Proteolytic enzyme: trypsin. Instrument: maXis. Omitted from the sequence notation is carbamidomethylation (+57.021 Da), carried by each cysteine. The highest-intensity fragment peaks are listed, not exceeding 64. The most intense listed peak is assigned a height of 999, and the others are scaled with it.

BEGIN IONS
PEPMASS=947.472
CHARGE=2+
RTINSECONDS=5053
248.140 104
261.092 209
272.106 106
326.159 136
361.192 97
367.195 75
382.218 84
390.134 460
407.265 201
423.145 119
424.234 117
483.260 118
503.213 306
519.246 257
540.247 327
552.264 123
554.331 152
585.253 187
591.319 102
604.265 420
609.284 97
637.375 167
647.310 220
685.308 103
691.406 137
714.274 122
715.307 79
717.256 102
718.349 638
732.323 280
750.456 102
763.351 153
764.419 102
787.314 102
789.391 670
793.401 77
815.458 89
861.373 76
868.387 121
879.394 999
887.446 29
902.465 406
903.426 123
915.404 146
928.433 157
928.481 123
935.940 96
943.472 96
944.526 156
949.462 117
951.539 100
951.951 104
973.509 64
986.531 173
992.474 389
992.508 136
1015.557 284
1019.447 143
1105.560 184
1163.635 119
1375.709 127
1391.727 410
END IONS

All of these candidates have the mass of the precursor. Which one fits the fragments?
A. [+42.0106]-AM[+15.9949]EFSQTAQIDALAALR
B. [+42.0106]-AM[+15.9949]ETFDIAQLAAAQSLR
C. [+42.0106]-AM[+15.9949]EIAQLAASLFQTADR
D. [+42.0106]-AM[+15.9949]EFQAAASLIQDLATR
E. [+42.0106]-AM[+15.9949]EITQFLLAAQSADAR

Answer: E
Ion types: b and y; matched: 2 for A, 2 for B, 4 for C, 2 for D and 16 for E.

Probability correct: 99%
Explained peaks:
b7 879.39
y8 789.39
y7 718.35
b3 390.13
b5 604.27
y13 1391.73
y9 902.47
b8 992.47
b4 503.21
y10 1015.56
b6 732.32
y5 519.25
y6 647.31
b2 261.09
b9 1105.56
b12 1375.71
b8-CH4SO 928.48
b6-NH3 715.31
b7-H2O 861.37